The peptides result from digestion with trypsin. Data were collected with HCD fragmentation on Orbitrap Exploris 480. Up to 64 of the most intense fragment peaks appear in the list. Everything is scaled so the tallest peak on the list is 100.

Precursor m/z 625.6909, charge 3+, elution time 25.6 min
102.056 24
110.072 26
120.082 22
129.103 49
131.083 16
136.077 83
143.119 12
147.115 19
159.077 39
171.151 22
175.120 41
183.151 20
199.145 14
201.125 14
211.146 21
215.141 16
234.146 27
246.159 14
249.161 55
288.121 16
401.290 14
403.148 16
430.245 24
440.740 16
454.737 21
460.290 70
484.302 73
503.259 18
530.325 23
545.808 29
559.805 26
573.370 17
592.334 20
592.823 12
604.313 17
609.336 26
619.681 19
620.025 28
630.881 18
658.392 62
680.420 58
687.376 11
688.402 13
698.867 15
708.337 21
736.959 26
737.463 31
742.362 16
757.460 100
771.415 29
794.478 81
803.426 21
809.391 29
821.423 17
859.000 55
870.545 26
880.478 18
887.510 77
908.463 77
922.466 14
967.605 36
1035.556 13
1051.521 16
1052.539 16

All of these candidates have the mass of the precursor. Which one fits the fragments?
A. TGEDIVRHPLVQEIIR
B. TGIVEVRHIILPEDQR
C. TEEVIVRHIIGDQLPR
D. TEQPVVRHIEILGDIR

Option: A; peptide: TGEDIVRHPLVQEIIR.

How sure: confident
Fragment annotation: y1 (175.12); y3 (401.29); y4 (530.33); y5 (658.39); y6 (757.46); y7 (870.55); y8 (967.61); y8^2 (484.30); y10^2 (630.88); y11^2 (680.42); y12^2 (736.96); y13^2 (794.48); y14^2 (859.00); y15^2 (887.51); b2 (159.08); b3 (288.12); b4 (403.15); b7 (771.42); b8 (908.46); b8^2 (454.74); b9^2 (503.26); b10^2 (559.81); b11^2 (609.34); a2 (131.08); precursor-18^3 (619.68); internal PL-28 (183.15); internal PL (211.15); Imm-E (102.06); Imm-H (110.07); y12^2 13C (737.46)